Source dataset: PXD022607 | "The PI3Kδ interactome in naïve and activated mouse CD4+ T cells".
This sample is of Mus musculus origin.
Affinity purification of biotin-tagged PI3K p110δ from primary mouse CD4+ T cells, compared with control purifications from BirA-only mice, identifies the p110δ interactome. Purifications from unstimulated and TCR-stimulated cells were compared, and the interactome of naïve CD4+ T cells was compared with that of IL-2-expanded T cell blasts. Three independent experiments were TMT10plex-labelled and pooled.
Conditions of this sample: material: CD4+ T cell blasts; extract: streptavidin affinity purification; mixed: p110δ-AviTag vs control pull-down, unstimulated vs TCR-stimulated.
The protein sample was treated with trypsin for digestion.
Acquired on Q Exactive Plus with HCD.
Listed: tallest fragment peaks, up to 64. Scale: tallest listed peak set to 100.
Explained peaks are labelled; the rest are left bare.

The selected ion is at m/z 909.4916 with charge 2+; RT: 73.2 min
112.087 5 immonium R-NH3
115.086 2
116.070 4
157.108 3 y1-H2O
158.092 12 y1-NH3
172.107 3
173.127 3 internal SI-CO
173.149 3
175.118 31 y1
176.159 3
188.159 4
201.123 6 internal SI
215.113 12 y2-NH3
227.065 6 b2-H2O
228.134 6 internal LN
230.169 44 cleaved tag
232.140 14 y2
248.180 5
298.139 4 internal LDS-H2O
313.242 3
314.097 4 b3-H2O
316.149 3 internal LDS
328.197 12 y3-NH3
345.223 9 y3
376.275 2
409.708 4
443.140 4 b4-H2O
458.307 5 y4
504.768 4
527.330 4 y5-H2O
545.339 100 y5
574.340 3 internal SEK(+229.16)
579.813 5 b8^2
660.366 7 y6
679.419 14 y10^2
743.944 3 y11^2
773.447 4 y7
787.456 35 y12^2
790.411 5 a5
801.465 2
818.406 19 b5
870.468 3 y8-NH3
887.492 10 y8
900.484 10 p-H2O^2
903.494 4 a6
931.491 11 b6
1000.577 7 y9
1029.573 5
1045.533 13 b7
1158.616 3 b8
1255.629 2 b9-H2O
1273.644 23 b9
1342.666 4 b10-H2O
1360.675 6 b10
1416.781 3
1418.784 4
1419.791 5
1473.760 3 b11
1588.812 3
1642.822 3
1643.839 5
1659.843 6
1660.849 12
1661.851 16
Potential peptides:
1) (+42.01)-SDSEK(+229.16)LNLDSIIGR (99%)
Mods: acetylation on the N-terminus and a TMT 6/10/11-plex tag on K5
Theoretical neutral mass: 1816.9733 Da
Intensity explained: 83%
Protein match: Serine/threonine-protein phosphatase PP1-alpha catalytic subunit (Ppp1ca, P62137)
Position in protein: 2-15
Species: Mus musculus